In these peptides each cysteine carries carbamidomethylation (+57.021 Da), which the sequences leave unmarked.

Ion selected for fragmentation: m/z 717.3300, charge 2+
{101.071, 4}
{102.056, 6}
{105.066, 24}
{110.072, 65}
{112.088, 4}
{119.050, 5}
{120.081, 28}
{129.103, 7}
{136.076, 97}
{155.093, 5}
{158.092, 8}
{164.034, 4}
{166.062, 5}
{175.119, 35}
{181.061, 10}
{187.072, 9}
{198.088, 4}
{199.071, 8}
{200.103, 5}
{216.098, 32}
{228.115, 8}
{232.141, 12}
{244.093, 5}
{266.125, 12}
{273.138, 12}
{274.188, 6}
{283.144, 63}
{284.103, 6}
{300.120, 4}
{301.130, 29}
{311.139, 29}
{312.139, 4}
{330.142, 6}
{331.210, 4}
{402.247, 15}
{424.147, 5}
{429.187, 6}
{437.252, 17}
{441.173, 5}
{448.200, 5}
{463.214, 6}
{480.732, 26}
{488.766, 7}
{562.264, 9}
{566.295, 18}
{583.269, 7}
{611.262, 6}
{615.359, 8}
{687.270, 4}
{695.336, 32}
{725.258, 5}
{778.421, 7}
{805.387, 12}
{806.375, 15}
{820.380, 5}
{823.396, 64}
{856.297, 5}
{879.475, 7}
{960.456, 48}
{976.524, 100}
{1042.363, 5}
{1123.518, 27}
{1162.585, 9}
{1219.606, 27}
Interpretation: YFYHQEEYVR (very strong)
Modifications: none | Molecular formula: C68H88N16O19 | Monoisotopic mass: 1432.6412 Da | Precursor error: +3.0 ppm | Bonds covered: 8 of 9 | Observed mass: 1432.645 Da | Order not shown by the fragments: Y1-F2
Peak assignments:
{101.071, 4} <Imm-Q>
{102.056, 6} <Imm-E>
{105.066, 24} <unknown>
{110.072, 65} <Imm-H>
{112.088, 4} <Imm-R-NH3>
{119.050, 5} <unknown>
{120.081, 28} <Imm-F>
{129.103, 7} <unknown>
{136.076, 97} <Imm-Y>
{155.093, 5} <unknown>
{158.092, 8} <y1-NH3>
{164.034, 4} <unknown>
{166.062, 5} <unknown>
{175.119, 35} <y1>
{181.061, 10} <unknown>
{187.072, 9} <unknown>
{198.088, 4} <unknown>
{199.071, 8} <unknown>
{200.103, 5} <unknown>
{216.098, 32} <unknown>
{228.115, 8} <unknown>
{232.141, 12} <unknown>
{244.093, 5} <unknown>
{266.125, 12} <HQ internal>
{273.138, 12} <unknown>
{274.188, 6} <y2>
{283.144, 63} <a2>
{284.103, 6} <unknown>
{300.120, 4} <unknown>
{301.130, 29} <YH internal>
{311.139, 29} <b2>
{312.139, 4} <unknown>
{330.142, 6} <unknown>
{331.210, 4} <unknown>
{402.247, 15} <unknown>
{424.147, 5} <unknown>
{429.187, 6} <YHQ internal>
{437.252, 17} <y3>
{441.173, 5} <unknown>
{448.200, 5} <FYH internal>
{463.214, 6} <unknown>
{480.732, 26} <y7++>
{488.766, 7} <unknown>
{562.264, 9} <y8++>
{566.295, 18} <y4>
{583.269, 7} <a4>
{611.262, 6} <b4>
{615.359, 8} <unknown>
{687.270, 4} <unknown>
{695.336, 32} <y5>
{725.258, 5} <unknown>
{778.421, 7} <unknown>
{805.387, 12} <y6-H2O>
{806.375, 15} <y6-NH3>
{820.380, 5} <unknown>
{823.396, 64} <y6>
{856.297, 5} <unknown>
{879.475, 7} <unknown>
{960.456, 48} <y7>
{976.524, 100} <unknown>
{1042.363, 5} <unknown>
{1123.518, 27} <y8>
{1162.585, 9} <unknown>
{1219.606, 27} <unknown>

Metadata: Organism: Homo sapiens. Sample details: material: colon mucosa biopsy (sigmoid); clinical group: ulcerative colitis (non-inflamed tissue); method: nanoLC C18, Q Exactive Plus, positive DDA, label-free. The technique used to fragment the peptides was HCD.